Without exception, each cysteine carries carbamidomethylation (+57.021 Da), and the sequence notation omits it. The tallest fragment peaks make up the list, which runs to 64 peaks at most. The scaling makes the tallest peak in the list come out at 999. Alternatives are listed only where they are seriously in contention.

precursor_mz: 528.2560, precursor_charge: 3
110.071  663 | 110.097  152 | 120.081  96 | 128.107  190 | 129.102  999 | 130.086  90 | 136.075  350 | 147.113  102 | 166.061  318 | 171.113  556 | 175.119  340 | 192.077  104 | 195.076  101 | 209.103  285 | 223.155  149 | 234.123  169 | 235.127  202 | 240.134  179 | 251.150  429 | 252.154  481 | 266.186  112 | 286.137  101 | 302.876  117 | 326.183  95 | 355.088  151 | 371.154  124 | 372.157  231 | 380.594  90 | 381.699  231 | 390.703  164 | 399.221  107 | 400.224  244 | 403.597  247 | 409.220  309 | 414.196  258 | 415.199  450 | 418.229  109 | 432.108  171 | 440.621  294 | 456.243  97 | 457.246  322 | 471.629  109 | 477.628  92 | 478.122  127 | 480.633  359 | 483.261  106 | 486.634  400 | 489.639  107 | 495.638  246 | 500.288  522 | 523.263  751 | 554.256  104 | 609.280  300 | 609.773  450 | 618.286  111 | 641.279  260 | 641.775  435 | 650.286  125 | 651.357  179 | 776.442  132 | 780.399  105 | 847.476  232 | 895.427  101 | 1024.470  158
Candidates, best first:
* LK(+42.01)QM(+15.99)EDEKNSFR (confidence 0.65)
* (+42.01)-LKQM(+15.99)EDEKNSFR (confidence 0.30)
Species: Mus musculus
Peak identities (top candidate):
mz,ion
175.119,y1
409.220,y3
523.263,y4
651.357,y5
326.183,y5++
780.399,y6
390.703,y6++
895.427,y7
1024.470,y8
650.286,y10++
381.699,y6-H2O++
618.286,y10-CH4SO++
641.279,y10-H2O++
641.775,y10-NH3++
266.186,b2-H2O
120.081,imm(F)

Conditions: Species of origin: Mus musculus. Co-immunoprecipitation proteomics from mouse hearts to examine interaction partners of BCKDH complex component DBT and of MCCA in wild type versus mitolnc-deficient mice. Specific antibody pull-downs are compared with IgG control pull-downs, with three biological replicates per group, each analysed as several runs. Conditions of this sample: treatment: IgG control pull-down. The digesting enzyme was trypsin. The peptide ions were fragmented by HCD; the mass spectrometer was Q Exactive.